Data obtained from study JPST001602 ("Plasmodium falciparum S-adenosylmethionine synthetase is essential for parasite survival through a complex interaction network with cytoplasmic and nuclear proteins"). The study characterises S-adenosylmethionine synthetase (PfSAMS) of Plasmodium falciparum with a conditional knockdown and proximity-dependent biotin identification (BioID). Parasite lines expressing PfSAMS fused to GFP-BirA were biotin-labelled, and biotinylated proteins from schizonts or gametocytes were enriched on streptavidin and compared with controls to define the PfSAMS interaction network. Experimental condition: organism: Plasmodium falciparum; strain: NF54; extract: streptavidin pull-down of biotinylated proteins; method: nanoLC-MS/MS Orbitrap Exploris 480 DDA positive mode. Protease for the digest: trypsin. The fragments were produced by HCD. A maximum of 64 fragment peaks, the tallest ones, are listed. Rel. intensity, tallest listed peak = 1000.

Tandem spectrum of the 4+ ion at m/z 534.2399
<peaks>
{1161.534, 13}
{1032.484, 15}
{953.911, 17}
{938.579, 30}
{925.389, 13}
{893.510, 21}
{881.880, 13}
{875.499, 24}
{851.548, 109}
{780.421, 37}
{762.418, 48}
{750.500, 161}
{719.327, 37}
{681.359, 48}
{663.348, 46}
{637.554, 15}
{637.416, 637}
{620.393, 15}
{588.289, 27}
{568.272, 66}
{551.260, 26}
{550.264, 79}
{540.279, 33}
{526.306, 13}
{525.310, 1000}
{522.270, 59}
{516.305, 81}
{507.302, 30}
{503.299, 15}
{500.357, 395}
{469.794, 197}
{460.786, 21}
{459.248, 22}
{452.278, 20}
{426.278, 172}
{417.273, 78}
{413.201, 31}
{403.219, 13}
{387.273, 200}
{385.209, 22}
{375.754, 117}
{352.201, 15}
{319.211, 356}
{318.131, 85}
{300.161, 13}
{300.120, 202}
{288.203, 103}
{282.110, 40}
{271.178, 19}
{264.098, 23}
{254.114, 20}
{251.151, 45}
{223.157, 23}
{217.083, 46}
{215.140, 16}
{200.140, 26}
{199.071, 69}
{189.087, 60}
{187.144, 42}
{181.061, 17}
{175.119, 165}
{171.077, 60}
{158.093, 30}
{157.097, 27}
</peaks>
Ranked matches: {"VGAGSDSDFHEEAIMEFHR": "90%"}
Modified residues: none
Calculated mass: 2132.9222 Da
Matched intensity: 7%
Backbone bonds with an ion: 10 of 18
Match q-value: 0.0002
Precursor neutral mass: 2132.930 Da
Residues whose order the peaks leave open: V1-G2, D6-H10, E12-I14, F17-H18
Ion assignments: 157.097 [b2], 158.093 [y1-NH3], 175.119 [y1], 200.140 [a3], 459.248 [y3], 588.289 [y4], 719.327 [y5], 881.880 [y14^2+], 925.389 [y15^2+], 953.911 [y16^2+], 1032.484 [y8], 1161.534 [y9]